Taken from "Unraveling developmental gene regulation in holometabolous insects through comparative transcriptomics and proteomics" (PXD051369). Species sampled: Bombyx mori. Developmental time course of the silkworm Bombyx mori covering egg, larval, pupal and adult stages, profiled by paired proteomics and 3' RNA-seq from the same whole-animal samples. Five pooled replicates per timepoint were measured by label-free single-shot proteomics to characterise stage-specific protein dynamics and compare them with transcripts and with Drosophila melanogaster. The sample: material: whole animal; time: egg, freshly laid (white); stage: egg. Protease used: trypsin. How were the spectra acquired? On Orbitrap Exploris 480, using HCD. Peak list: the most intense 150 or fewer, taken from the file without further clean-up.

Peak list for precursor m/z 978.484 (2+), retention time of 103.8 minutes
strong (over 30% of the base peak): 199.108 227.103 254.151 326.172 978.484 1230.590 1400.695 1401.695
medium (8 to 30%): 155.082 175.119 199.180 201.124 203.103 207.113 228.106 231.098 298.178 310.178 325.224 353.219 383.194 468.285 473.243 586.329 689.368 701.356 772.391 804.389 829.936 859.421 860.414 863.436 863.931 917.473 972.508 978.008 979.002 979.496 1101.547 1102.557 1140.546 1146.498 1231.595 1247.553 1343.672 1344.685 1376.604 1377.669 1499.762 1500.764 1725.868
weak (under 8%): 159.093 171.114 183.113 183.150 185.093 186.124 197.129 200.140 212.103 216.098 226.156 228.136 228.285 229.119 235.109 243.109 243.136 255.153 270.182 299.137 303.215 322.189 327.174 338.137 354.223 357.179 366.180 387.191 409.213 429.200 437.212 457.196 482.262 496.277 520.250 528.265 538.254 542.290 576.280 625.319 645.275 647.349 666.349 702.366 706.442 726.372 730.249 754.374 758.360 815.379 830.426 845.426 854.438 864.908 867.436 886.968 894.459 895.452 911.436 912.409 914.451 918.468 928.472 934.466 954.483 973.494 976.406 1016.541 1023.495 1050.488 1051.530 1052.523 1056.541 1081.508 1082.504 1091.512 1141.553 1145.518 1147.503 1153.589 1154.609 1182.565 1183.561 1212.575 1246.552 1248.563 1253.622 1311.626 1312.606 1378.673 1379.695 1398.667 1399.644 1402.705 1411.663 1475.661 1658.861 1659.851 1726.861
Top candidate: TEPEVGIEELSADIYYK, probable
Chemical formula: C88H134N18O32
Theoretical neutral mass: 1954.9412 Da
Share of listed intensity explained: 41%
Measured neutral mass: 1954.953 Da
Order taken from the database: T1-E2, P3-E4, Y16-K17
Annotation: precursor^2+ (978.484); y12 (1400.695); internal-PEV (326.172); y10 (1230.590); y12 13C (1401.695); y13 (1499.762); internal-PEVG (383.194); y9 (1101.547); a2 (203.103); y7 (859.421); y10 13C (1231.595); y8 (972.508); y15^2+ (863.436); y2 (310.178); b2 (231.098); y4 (586.329); y3 (473.243); y15^2+ 13C (863.931); y13 13C (1500.764); y11 (1343.672); y5 (701.356); y6 (772.391); y9 13C (1102.557); y11 13C (1344.685); y15 (1725.868); internal-PEVGI (496.277); b4 (457.196); internal-PEVGIE (625.319); y6-H2O (754.374); y15 13C (1726.861); y12 13C2 (1402.705); internal-VGI (270.182); b7 (726.372); y10-H2O (1212.575); a4 (429.200); y8-H2O (954.483); internal-PEV 13C (327.174); internal-LSAD (387.191); b5-H2O (538.254); y15-H2O^2+ (854.438)